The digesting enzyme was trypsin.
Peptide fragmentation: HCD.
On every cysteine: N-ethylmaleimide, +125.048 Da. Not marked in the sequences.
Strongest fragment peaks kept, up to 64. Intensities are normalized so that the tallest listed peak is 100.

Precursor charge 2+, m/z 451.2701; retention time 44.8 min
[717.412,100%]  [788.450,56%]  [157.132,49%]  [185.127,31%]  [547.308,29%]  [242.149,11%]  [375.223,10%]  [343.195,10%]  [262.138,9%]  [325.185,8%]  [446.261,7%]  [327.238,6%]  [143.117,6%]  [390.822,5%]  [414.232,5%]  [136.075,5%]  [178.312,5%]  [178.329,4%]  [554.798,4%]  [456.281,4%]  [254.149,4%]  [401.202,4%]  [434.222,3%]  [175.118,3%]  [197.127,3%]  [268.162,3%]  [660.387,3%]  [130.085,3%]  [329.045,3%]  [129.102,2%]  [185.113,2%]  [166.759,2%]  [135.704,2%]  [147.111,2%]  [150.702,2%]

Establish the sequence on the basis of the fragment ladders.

From precursor m/z 451.2701 and charge 2+, the neutral mass comes to 900.526 Da.

y ladder, read from the C-terminal end, beginning with water plus a proton (19.018):
y1 147.111: +128.093 = K
y2 262.138: +115.027 = D
y3 375.223: +113.085 = L/I
y4 446.261: +71.038 = A
y5 547.308: +101.047 = T
y6 660.387: +113.079 = L/I
y7 717.412: +57.025 = G
y8 788.450: +71.038 = A
From the last y ion to the whole peptide (MH+): 113.08 = L/I

We read the b series from the N-terminus, starting from a proton (1.007):
b2 185.127: +184.120 = possibly A + L/I (order not shown)
b3 242.149: +57.022 = G
b5 456.281: +214.132 = possibly L/I + T (order not shown)

We match the spectrum to LAGITAIDK, calculated mass 900.528 Da. The mass differences alone cannot distinguish L from I.

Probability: 0.99
Matched peaks: 129.102 -> y1-H2O; 130.085 -> y1-NH3; 147.111 -> y1; 157.132 -> a2; 185.127 -> b2; 242.149 -> b3; 262.138 -> y2; 343.195 -> AGIT internal; 375.223 -> y3; 401.202 -> TAID internal; 446.261 -> y4; 456.281 -> b5; 547.308 -> y5; 660.387 -> y6; 717.412 -> y7; 788.450 -> y8